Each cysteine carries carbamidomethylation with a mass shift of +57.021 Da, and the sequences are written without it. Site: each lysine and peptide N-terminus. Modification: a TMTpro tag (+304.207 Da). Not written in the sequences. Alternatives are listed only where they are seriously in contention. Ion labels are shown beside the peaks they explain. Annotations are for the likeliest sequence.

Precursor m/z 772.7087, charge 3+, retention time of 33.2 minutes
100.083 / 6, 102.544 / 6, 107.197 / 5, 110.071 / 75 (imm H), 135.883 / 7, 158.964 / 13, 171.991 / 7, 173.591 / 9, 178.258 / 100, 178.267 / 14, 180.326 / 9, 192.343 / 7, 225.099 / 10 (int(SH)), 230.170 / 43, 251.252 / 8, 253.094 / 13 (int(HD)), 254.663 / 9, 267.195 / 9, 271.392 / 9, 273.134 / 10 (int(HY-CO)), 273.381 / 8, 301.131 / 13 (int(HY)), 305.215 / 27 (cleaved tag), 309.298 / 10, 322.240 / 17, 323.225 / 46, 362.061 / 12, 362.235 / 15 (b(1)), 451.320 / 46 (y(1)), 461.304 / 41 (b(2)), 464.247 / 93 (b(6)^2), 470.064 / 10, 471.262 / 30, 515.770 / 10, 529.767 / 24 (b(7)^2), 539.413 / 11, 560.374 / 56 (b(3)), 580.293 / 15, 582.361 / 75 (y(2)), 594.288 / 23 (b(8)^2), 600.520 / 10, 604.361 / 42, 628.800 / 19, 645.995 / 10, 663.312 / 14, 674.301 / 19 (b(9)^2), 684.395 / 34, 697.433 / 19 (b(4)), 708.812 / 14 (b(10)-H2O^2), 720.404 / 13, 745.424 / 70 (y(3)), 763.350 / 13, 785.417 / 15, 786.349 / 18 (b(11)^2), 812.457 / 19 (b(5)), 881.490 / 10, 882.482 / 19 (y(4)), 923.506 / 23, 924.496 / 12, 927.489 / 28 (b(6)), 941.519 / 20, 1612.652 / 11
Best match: GVVHDDMECSHYMK, 0.99
Monoisotopic mass: 2315.0994 Da; Error: +2.1 ppm; Bonds covered: 13 of 13; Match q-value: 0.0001; Source protein: Methionine aminopeptidase 2 (Metap2, O08663); Taxon: Mus musculus; Precursor neutral mass: 2315.104 Da; Stretches of unproven order: none

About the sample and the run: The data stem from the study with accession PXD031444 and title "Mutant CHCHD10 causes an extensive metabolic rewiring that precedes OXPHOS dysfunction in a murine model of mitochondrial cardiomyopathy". Species of origin: Mus musculus. Heart tissue was minced, homogenized and lysed in 9 M urea, 50 mM Tris pH 8 with phosphatase and protease inhibitors. LC-MS/MS was run on an Orbitrap Fusion Lumos. Conditions of this sample: material: heart. Digest: trypsin. Spectra were acquired by HCD fragmentation; the instrument was Orbitrap Fusion Lumos.